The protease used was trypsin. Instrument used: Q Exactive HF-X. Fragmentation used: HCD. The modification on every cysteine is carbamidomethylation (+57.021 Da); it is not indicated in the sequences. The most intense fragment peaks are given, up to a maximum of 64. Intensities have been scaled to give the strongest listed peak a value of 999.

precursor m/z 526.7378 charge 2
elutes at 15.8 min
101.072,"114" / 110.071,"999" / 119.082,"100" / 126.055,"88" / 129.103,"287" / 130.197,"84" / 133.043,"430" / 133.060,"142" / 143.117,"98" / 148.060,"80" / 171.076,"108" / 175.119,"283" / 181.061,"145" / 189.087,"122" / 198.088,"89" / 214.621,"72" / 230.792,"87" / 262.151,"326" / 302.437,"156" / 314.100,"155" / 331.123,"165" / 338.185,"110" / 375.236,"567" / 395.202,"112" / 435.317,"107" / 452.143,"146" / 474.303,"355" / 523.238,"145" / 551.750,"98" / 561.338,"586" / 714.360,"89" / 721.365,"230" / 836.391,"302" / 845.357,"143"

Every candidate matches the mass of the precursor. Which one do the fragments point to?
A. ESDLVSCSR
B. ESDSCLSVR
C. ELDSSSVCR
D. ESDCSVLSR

D, peptide ESDCSVLSR. Ion matches (b and y): 4 for A, 4 for B, 1 for C and 7 for D.

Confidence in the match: 99%
Ion assignments: 561.34 is y5; 375.24 is y3; 133.04 is immonium C(cam); 474.30 is y4; 262.15 is y2; 836.39 is y7; 175.12 is y1; 721.37 is y6; 314.10 is b3-H2O; 189.09 is a2